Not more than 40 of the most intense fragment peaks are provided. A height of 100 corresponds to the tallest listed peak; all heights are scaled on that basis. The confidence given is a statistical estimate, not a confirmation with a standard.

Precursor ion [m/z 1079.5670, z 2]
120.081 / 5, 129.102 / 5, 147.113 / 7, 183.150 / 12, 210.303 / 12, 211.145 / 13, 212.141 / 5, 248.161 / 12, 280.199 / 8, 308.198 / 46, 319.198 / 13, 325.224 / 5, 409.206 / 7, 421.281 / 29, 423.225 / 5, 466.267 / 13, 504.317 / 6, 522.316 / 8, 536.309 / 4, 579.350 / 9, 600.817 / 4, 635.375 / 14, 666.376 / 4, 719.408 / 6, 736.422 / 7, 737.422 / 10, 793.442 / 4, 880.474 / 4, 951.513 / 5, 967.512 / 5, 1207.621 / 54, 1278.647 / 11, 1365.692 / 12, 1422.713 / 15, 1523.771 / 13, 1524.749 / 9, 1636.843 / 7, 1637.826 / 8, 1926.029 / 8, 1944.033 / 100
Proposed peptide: VDPPILTGSAPE[Methyl]GTTELFATK 85%
Modified residues: methylation on E12; Molecular formula: C97H156N22O33; Share of listed intensity explained: 83%; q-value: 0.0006; Taxon: Bacillus subtilis; Neutral mass: 2157.119 Da; Residues whose order the peaks leave open: V1-D2, P11-E12, G13-E16
Peak annotations: imm F (120.08); y1-H2O (129.10); y1 (147.11); PI-CO internal (183.15); PI internal (211.15); y2 (248.16); PPI internal (308.20); y3 (319.20); b4 (409.21); PPIL internal (421.28); DPPI internal (423.23); y4 (466.27); y5 (579.35); b6 (635.38); b7 (736.42); b8 (793.44); b9 (880.47); b10 (951.51); y9 (967.51); y11 (1207.62); y12 (1278.65); y13 (1365.69); y14 (1422.71); y15 (1523.77); y16 (1636.84); y19-H2O (1926.03); y19 (1944.03)

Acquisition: Organism: Bacillus subtilis subsp. subtilis str. 168. Conditions of this sample: strain: 168. For digestion, trypsin was used. MS used: Q Exactive.